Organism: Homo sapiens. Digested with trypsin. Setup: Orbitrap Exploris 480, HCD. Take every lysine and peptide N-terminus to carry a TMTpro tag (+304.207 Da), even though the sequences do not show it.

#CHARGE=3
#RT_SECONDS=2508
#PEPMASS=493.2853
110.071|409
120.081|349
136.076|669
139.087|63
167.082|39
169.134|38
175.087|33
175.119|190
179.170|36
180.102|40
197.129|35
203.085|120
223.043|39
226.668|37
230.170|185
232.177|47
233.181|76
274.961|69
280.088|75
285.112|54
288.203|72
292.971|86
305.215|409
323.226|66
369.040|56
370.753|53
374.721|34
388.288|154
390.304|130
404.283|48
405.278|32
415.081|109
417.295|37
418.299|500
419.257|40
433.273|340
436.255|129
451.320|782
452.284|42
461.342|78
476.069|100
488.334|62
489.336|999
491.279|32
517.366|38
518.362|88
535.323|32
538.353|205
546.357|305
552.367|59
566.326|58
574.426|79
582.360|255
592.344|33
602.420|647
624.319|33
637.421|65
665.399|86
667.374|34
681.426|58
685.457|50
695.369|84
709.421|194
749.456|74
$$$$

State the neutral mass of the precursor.
The expression (m/z − 1.00728) × 3 evaluates to 1476.834 Da.

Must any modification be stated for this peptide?
Yes - oxidation on M4 and oxidation on M5.

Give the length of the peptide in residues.
Length: 7 residues.

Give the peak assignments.
451.320 y1, 582.360 y2, 418.299 b1, 489.336 b2, 602.420 b3, 749.456 b4, 665.399 y3-CH4SO, 685.457 b4-CH4SO, 390.304 a1, 461.342 a2, 574.426 a3, 305.215 tag ion

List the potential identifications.
LAIM[+15.9949]M[+15.9949]MK, probability 98%